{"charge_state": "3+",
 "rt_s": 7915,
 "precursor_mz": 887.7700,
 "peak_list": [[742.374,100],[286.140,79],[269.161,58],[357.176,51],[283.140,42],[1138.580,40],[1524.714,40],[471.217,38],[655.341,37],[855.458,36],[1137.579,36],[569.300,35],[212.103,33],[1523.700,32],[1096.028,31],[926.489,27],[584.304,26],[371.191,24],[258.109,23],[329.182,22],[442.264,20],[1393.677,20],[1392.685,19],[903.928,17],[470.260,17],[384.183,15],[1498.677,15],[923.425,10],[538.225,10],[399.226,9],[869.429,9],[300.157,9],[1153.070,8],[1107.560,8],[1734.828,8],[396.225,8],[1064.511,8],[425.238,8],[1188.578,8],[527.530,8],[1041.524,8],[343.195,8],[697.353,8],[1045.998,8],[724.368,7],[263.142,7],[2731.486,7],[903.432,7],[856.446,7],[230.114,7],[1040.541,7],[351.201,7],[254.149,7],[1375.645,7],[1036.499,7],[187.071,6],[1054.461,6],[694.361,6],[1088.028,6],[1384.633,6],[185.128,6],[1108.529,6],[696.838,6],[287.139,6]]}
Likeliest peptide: VADALTN(+0.98)AVAHVDDMPNALSALSDLH, probability 0.55; else VADALTNAVAHVDDMPNALSALSDLH with an M+1 precursor, probability 0.40
A deamidated peptide is hard to tell from a heavier isotope of the unmodified one.
Source protein: Hemoglobin subunit alpha (HBA1, P69905)
Position in protein: 63-88
Protein's organism: Homo sapiens
What each peak is for the leading candidate:
mz,ion
185.128,internal AL
187.071,internal AD
212.103,internal PN
258.109,internal ADA
269.161,y2
283.140,internal PNA
286.140,b3
300.157,internal DAL
329.182,a4
343.195,internal ALSA
357.176,b4
371.191,internal ADAL
384.183,y3
396.225,internal PNAL
442.264,a5
470.260,b5
471.217,y4
569.300,y11^2+
584.304,y5
655.341,y6
724.368,y7-H2O
742.374,y7
855.458,y8
856.446,b9
903.432,y17^2+
903.928,b18^2+
926.489,y9
1040.541,y10
1045.998,y20^2+
1096.028,b22^2+
1137.579,y11
1138.580,y11 isotope
1153.070,y22^2+
1188.578,y23^2+
1375.645,b14-H2O
1393.677,b14
1498.677,y14
1524.714,b15
1734.828,y16

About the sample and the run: Sample source (organism): Homo sapiens. Sample details: material: erythroid cells differentiated from umbilical cord blood; fraction: SCX fraction 4; method: label-free, Q Exactive. Peptides were fragmented with HCD.